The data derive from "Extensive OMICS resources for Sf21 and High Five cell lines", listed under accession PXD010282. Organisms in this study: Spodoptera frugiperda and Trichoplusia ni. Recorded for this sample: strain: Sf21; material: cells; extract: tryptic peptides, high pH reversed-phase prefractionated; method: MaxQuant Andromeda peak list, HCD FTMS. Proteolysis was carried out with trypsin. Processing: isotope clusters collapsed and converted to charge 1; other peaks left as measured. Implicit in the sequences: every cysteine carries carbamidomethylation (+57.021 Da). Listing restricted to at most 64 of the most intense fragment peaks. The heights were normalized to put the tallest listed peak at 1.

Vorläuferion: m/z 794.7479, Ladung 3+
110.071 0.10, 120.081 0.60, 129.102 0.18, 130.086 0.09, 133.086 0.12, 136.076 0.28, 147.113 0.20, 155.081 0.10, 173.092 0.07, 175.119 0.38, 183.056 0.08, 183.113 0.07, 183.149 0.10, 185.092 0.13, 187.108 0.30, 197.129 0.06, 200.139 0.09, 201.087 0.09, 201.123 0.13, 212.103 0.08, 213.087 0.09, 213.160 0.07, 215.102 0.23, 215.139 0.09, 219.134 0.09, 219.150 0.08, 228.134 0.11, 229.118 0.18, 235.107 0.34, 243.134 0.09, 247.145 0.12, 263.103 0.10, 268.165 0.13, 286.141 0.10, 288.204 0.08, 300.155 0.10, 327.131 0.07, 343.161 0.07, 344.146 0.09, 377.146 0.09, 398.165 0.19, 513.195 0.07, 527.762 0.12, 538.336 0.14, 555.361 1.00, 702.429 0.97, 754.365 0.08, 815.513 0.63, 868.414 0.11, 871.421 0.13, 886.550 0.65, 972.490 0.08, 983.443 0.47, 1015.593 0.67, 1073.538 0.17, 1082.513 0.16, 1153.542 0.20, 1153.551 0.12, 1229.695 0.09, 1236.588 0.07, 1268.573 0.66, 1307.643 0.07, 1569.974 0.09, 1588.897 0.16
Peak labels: y1 +R (175.119), y2 +L (288.204), y5 +PGL (555.361), y6 +F (702.429), y7 +L (815.513), y8 +A (886.550), y9 +E (1015.593), y11 +DV (1229.695), b2 +DP (213.087), b3 +N (327.131), b4 +A (398.165), b5 +D (513.195), b7 +KL (754.365), b8 +N (868.414), b9 +D (983.443), b10 +V (1082.513), b11 +A (1153.551), b12 +D (1268.573), y5-17 (538.336), a2 (185.092), internal PG (155.081), internal EA-28 (173.092), internal DV-28 (187.108), internal LN-28 (200.139), internal EA (201.087), internal VE-28 (201.123), internal PN (212.103), internal DV (215.102), internal LN (228.134), internal VE (229.118), internal PGL (268.165), internal DVA (286.141), internal VEA (300.155), internal LND (343.161), internal DVE (344.146), immonium F (120.081)
Best hit: DPNADKLNDVADVEALFPGLLR, 0.99
Matched intensity: 73%; Cleavages seen: 17 of 21; Protein: Inorganic pyrophosphatase (LOC118282016, A0A9R0ETK2); Residues: 213-234; Organism: Spodoptera frugiperda; Measured neutral mass: 2381.222 Da; Stretches of unproven order: D1-P2, K6-L7, P18-L20